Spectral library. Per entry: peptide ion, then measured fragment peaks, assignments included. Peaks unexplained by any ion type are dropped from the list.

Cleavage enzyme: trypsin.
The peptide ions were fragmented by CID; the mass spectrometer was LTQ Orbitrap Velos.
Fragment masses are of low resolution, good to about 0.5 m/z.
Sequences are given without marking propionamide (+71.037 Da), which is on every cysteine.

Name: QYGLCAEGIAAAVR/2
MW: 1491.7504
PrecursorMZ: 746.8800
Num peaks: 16
345.29 3 y(3)
416.24 4 y(4)
487.32 11 y(5)
619.26 3 b(5)-NH3
657.42 12 y(7)
658.41 4 y(7) iso1
690.43 7 b(6)-NH3
738.05 100 parent-H2O^2
786.49 10 y(8)
819.37 3 b(7)-NH3
857.55 14 y(9)
858.52 4 y(9) iso1
876.42 4 b(8)-NH3
989.50 4 b(9)-NH3
1031.56 15 y(10)
1032.60 5 y(10) iso1
How sure: 99%

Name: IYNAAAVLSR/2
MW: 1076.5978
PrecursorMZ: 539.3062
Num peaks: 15
249.12 22 a(2)
277.10 20 b(2)
375.22 26 y(3)
391.25 16 b(3)
462.20 24 b(4)
474.31 31 y(4)
516.32 20 b(5)-NH3
530.06 71 parent-H2O^2
545.33 30 y(5)
604.19 21 b(6)
616.41 54 y(6)
686.37 20 b(7)-NH3
687.40 46 y(7)
801.42 100 y(8)
816.50 21 b(8)
How sure: 99%

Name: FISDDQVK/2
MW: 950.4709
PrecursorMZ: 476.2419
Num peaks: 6
233.12 31 a(2)
261.07 17 b(2)
467.35 24 parent-H2O^2
604.28 3 y(5)
691.36 100 y(6)
692.36 11 y(6) iso1
How sure: 99%

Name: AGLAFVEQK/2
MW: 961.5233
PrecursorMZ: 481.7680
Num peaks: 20
242.06 22 b(3)
313.17 24 b(4)
386.12 6 y(3)-H2O
404.21 17 y(3)
417.79 31 y(7)^2
432.28 10 a(5)
446.37 9 y(8)^2
460.26 32 b(5)
461.08 5 b(5) iso1
472.79 100 parent-H2O^2
503.29 34 y(4)
559.30 22 b(6)
650.37 93 y(5)
651.35 10 y(5) iso1
688.34 10 b(7)
721.42 64 y(6)
722.40 6 y(6) iso1
798.43 6 b(8)-H2O
816.51 13 b(8) or y(7)-H2O
834.51 6 y(7)
How sure: 99%

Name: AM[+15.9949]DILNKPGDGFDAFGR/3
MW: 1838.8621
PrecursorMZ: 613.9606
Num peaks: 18
219.10 3 b(2)
334.12 7 b(3)
447.12 8 b(4)
519.88 11 y(10)^2
536.33 3 b(10)^2
560.21 5 b(5)
565.22 10 y(5)
583.93 13 y(11)^2
590.40 9 y(16)^3
641.00 23 y(12)^2
695.98 4 b(13)^2
697.53 68 y(13)^2
754.16 22 y(14)^2
769.41 7 y(7)
770.44 3 y(7) iso1
802.62 9 y(15)-H2O^2 or b(7)
811.64 100 y(15)^2
1038.48 3 y(10)
How sure: 99%

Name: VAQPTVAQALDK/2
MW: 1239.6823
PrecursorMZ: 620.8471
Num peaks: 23
262.08 2 y(2)
299.11 14 b(3)
375.17 2 y(3)
446.31 2 y(4)
471.90 6 y(9)^2
480.26 2 b(5)-NH3
526.98 29 y(10)-H2O^2
535.87 26 y(10)^2
574.29 3 y(5)
596.28 5 b(6)
597.43 2 b(6) iso1
612.07 14 parent-H2O^2
645.36 12 y(6)
646.34 3 y(6) iso1
667.41 2 b(7)
744.47 3 y(7)
845.51 3 y(8)
924.55 3 y(9)-H2O
942.53 100 y(9)
943.54 32 y(9) iso1
979.55 4 b(10)
980.58 3 b(10) iso1
1070.72 2 y(10)
How sure: 99%